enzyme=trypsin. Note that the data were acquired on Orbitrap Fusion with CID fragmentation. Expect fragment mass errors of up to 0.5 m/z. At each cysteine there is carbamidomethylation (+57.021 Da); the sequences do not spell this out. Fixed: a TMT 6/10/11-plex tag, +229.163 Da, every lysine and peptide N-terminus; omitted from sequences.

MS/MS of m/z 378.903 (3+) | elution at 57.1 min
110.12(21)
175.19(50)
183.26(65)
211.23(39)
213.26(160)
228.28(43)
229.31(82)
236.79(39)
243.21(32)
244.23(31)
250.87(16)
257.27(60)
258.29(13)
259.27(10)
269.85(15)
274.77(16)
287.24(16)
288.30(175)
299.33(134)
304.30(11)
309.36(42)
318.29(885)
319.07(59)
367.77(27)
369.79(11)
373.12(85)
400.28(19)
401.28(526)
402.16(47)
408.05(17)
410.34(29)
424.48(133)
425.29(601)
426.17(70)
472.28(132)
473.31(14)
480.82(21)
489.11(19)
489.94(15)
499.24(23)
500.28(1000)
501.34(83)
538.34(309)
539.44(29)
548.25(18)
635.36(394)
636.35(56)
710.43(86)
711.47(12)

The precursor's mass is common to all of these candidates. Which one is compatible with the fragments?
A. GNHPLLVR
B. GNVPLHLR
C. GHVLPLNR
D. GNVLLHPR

The answer is B. Compare the matched b and y ions: 13 for A, 15 for B, 9 for C and 9 for D.

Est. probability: 0.99
Fragment matches:
110.12: immonium H
175.19: y1
213.26: y3++
288.30: y2
299.33: b4++
318.29: y5++
367.77: y6++
401.28: b2
402.16: b2 M+1
424.48: b6++
425.29: y3
426.17: y3 M+1
480.82: b7++
500.28: b3
501.34: b3 M+1
538.34: y4
539.44: y4 M+1
635.36: y5
636.35: y5 M+1
710.43: b5
711.47: b5 M+1